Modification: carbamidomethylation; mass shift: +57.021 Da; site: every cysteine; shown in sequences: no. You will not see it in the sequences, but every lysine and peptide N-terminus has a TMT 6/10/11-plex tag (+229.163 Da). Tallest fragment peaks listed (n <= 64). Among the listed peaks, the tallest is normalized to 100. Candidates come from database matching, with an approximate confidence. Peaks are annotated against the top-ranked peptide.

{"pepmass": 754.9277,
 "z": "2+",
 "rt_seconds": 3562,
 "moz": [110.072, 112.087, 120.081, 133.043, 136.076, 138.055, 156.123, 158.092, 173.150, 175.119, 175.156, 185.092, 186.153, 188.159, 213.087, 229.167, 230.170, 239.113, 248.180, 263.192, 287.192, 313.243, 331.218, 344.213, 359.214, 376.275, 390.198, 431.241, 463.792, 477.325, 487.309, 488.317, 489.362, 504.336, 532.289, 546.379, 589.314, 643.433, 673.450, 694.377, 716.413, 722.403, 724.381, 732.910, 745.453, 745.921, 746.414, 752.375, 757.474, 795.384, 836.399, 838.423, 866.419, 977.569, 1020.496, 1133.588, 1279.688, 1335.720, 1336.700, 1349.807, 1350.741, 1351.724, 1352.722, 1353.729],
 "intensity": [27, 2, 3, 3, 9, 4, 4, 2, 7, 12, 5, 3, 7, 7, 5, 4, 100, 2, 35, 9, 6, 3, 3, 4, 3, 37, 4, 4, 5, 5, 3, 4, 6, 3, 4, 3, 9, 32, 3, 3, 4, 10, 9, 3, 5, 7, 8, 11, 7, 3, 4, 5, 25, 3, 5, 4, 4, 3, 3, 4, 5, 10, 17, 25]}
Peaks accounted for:
136.076  Imm-Y
230.170  tag ion
287.192  b1
344.213  b2
376.275  y1
431.241  b3
489.362  y2
532.289  b4
546.379  y3
589.314  b5
643.433  y4
724.381  a6
745.921  precursor-H2O²⁺
746.414  precursor-NH3²⁺
752.375  b6
757.474  y5
838.423  a7
866.419  b7
977.569  y7
1020.496  b9
1133.588  b10
Call: GGSTGYNPGLK - high
Modifications: only the fixed ones | Formula: C61[13C]8H111N15[15N]2O20 | Calculated mass: 1507.8400 Da | Precursor error: +0.5 ppm | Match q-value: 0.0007 | Neutral mass: 1507.841 Da | Order not shown by the fragments: none

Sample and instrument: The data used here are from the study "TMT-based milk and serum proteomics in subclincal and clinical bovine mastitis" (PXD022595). Organism of origin: Bos taurus. BCA protein assay; 35 µg protein reduced (DTT), alkylated (IAA), acetone-precipitated, trypsin-digested; TMT sixplex labelling with pooled internal standard; DDA LC-MS/MS on Q Exactive. The sample: material: serum. Proteins were digested with trypsin. MS used: Q Exactive.